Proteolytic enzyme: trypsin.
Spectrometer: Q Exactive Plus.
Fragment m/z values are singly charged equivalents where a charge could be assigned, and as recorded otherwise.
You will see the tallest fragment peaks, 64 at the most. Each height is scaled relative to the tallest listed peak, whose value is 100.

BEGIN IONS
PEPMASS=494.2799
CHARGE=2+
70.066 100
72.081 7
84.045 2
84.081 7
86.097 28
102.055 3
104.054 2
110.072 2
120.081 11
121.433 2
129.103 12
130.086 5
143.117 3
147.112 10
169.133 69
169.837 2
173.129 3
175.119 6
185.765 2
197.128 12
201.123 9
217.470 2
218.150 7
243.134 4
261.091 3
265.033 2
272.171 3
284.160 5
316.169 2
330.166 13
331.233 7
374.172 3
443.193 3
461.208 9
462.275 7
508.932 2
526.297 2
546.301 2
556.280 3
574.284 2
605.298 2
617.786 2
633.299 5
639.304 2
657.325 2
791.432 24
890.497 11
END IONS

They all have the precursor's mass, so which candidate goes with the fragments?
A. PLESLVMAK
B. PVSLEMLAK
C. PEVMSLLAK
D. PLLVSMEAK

Answer B: PVSLEMLAK. Matched b and y fragment ions: 3 for A, 9 for B, 5 for C and 3 for D.

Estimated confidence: 0.99
Identified fragments: [(70.066, "immonium P"), (72.081, "immonium V"), (84.045, "immonium E-H2O"), (84.081, "immonium K-NH3"), (86.097, "immonium L/I"), (102.055, "immonium E"), (104.054, "immonium M"), (129.103, "y1-H2O"), (130.086, "y1-NH3"), (147.112, "y1"), (169.133, "a2"), (197.128, "b2"), (201.123, "y2-NH3"), (218.150, "y2"), (243.134, "int. LE"), (261.091, "int. EM"), (284.160, "b3"), (316.169, "int. MLA"), (330.166, "int. SLE"), (331.233, "y3"), (374.172, "int. LEM"), (461.208, "int. SLEM"), (462.275, "y4"), (574.284, "y5-NH3"), (657.325, "b6"), (791.432, "y7"), (890.497, "y8")]